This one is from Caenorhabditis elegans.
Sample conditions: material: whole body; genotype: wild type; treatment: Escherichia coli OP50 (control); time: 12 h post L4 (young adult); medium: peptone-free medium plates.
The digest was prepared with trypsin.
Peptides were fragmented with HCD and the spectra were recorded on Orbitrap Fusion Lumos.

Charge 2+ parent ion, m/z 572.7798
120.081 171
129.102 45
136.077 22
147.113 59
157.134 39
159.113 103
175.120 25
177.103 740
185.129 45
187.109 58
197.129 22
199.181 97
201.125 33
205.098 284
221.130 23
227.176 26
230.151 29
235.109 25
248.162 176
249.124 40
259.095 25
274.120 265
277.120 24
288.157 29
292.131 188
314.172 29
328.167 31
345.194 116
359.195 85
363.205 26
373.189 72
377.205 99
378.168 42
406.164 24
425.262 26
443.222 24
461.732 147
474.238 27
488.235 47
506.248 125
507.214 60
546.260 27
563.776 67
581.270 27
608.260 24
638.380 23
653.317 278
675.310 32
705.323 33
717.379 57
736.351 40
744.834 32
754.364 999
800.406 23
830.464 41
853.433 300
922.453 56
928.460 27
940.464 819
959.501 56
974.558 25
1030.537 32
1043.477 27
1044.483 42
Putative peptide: GFSVTFEETK
Match confidence: 99%
Chemical formula: C52H77N11O18; Precursor error: +0.2 ppm; Intensity explained: 84%; Cleavages seen: 8 of 9; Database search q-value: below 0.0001; Protein match: VWFA domain-containing protein (kola-4, Q9XUT9); Protein's organism: Caenorhabditis elegans; Observed mass: 1143.545 Da; Residues whose order the peaks leave open: G1-F2
Annotation: 147.113 y1, 248.162 y2, 377.205 y3, 506.248 y4, 653.317 y5, 754.364 y6, 853.433 y7, 940.464 y8, 205.098 b2, 292.131 b3, 129.102 y1-H2O, 230.151 y2-H2O, 359.195 y3-H2O, 488.235 y4-H2O, 736.351 y6-H2O, 922.453 y8-H2O, 461.732 y8-H2O^2+, 274.120 b3-H2O, 373.189 b4-H2O, 474.238 b5-H2O, 177.103 a2, 563.776 precursor-H2O^2+, 159.113 int(SV-CO), 187.109 int(SV), 201.125 int(VT), 221.130 int(TF-CO), 235.109 int(FS), 249.124 int(TF), 259.095 int(EE), 277.120 int(FE), 288.157 int(SVT), 378.168 int(TFE), 406.164 int(FEE), 507.214 int(TFEE), 120.081 immonium F